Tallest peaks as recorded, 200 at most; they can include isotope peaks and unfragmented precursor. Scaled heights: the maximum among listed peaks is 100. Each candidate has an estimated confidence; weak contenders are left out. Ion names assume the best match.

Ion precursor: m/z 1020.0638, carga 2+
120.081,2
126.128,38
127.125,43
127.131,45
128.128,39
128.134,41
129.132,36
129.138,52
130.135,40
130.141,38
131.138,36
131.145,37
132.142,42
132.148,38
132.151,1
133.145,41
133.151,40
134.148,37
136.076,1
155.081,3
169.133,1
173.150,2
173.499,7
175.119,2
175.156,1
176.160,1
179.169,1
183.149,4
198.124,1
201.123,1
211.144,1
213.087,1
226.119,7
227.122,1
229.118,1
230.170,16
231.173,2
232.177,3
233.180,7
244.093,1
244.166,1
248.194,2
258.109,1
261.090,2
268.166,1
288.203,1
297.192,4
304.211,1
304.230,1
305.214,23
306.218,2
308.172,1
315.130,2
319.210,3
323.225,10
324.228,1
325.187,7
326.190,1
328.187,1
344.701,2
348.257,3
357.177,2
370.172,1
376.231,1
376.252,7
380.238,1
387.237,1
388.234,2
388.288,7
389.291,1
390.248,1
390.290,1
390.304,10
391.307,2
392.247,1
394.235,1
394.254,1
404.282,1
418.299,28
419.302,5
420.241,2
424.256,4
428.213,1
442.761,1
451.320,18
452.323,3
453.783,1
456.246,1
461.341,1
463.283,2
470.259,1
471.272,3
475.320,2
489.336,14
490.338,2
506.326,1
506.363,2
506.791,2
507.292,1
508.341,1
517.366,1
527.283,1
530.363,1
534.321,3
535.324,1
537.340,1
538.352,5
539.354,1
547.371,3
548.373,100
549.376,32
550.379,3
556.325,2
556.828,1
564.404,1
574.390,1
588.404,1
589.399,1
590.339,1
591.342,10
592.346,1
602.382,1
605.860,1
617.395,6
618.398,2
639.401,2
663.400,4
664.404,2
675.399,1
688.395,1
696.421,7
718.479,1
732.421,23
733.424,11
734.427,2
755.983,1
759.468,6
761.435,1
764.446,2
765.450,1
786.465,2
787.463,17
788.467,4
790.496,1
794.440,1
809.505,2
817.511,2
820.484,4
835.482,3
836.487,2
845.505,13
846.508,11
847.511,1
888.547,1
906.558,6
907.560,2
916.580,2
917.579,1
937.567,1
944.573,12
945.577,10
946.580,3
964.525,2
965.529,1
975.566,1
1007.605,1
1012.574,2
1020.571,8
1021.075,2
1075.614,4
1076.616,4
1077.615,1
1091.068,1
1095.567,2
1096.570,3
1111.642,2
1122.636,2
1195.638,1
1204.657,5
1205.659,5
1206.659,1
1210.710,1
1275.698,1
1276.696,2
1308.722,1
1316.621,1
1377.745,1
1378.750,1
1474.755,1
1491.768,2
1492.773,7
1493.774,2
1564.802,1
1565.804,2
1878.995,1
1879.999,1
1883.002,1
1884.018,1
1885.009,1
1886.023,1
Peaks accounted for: 548.373 is y2 | 129.138 is tag reporter | 127.131 is tag reporter | 127.125 is tag reporter | 132.142 is tag reporter | 128.134 is tag reporter | 133.145 is tag reporter | 133.151 is tag reporter | 130.135 is tag reporter | 128.128 is tag reporter | 130.141 is tag reporter | 132.148 is tag reporter | 126.128 is tag reporter | 131.145 is tag reporter | 134.148 is tag reporter | 129.132 is tag reporter | 131.138 is tag reporter | 549.376 is y2 13C | 418.299 is b1 | 732.421 is b4 | 305.214 is whole tag | 451.320 is y1 | 489.336 is b2 | 845.505 is b5 | 944.573 is b6 | 733.424 is b4 13C | 846.508 is b5 13C | 945.577 is b6 13C | 390.304 is a1 | 617.395 is b3 | 1205.659 is b8 13C | 419.302 is b1 13C | 1204.657 is b8 | 663.400 is y3 | 1075.614 is b7 | 1076.616 is b7 13C | 452.323 is y1 13C | 835.482 is y5 | 1096.570 is y7 13C | 946.580 is b6 13C2 | 550.379 is y2 13C2 | 1491.768 is b11 | 490.338 is b2 13C | 1095.567 is y7 | 618.398 is b3 13C | 315.130 is int. AQD | 391.307 is a1 13C | 916.580 is a6 | 764.446 is y4 | 964.525 is y6 | 836.487 is y5 13C | 817.511 is a5 | 306.218 is whole tag 13C | 734.427 is b4 13C2 | 664.404 is y3 13C | 261.090 is int. ME | 357.177 is int. QDL | 589.399 is a3 | 1474.755 is b11-NH3 | 328.187 is int. DLV | 201.123 is int. DL-CO | 1275.698 is b9 | 1077.615 is b7 13C2 | 530.363 is y2-H2O | 965.529 is y6 13C | 1206.659 is b8 13C2 | 765.450 is y4 13C | 244.093 is int. QD | 917.579 is a6 13C | 428.213 is int. AQDL | 229.118 is int. DL | 132.151 is tag reporter | 847.511 is b5 13C2 | 456.246 is int. QDLV | 213.087 is int. DP | 461.341 is a2
Potential peptides:
#1 (tmtpro)-LAQDLVMEATDPK(tmtpro) 90%
Mods: a TMTpro tag on the N-terminus and a TMTpro tag on K13
Theoretical neutral mass: 2038.1266 Da
Precursor mass error: -6.6 ppm
Intensity explained: 78%
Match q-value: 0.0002
Precursor neutral mass: 2038.113 Da

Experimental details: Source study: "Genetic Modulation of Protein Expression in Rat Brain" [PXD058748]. This one is from Rattus norvegicus. Sample details: material: whole brain. Digestion was done with trypsin. The fragmentation method was HCD, and the measurements were made on Orbitrap Fusion.